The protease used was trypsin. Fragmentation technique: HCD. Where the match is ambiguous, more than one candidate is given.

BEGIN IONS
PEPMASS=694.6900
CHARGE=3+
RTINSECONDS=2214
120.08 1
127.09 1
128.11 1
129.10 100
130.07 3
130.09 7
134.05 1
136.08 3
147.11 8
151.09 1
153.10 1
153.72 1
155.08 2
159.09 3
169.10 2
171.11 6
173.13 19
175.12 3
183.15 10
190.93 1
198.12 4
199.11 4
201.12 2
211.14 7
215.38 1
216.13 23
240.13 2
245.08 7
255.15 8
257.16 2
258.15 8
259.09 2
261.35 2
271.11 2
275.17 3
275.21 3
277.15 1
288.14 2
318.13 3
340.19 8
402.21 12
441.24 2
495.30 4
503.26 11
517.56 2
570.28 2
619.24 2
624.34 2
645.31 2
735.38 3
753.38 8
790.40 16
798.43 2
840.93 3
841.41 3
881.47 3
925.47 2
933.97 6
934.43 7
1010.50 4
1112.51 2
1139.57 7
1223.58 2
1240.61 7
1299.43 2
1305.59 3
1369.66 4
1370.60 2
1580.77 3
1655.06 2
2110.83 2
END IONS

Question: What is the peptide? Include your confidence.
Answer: {"SKWTPLETQ[+0.9840]EKEEGYKK": "90%"}

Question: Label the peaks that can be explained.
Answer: y1-H2O 129.10, y1-NH3 130.09, imm. Y 136.08, y1 147.11, imm. W 159.09, b2-H2O 198.12, b2-NH3 199.11, b2 216.13, y2 275.21, internal PLE 340.19, b3 402.21, y7²⁺ 441.24, y4 495.30, b4 503.26, y9²⁺ 570.28, y5 624.34, y6-H2O 735.38, y6 753.38, y13²⁺ 790.40, y14²⁺ 840.93, y7 881.47, b8-H2O 925.47, y15²⁺ 933.97, y8 1010.50, y9 1139.57, y10-NH3 1223.58, y10 1240.61, y11 1369.66

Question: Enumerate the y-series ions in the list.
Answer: y1, y2, y4, y5, y6, y7, y8, y9, y10, y11, y13, y14 and y15.

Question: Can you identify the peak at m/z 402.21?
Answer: The annotation at m/z 402.21 is b3, which stands for the first 3 residues (SKW), charge 1+.

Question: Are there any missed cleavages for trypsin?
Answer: Missed after K2, K11 and K16; count 3.

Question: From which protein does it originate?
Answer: Polypeptide N-acetylgalactosaminyltransferase 6 (GALNT6, Q8NCL4), residues 123 to 139.